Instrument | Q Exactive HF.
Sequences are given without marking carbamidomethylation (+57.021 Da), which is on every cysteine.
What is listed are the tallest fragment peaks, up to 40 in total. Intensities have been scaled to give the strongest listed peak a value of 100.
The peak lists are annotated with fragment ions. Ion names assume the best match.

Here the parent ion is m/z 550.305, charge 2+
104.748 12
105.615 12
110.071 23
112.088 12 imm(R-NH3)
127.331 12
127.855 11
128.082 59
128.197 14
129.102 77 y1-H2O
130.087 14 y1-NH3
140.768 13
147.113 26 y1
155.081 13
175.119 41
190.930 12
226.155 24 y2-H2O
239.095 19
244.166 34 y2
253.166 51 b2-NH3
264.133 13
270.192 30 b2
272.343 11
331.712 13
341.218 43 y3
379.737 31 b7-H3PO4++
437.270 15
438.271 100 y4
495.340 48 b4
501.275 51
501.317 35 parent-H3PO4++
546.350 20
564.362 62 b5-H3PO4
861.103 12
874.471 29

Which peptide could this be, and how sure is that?
LRPKS(+79.97)PPPK - 99%

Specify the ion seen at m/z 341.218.
That's y3 at m/z 341.218, in other words the last 3 residues (PPK), charge 1+.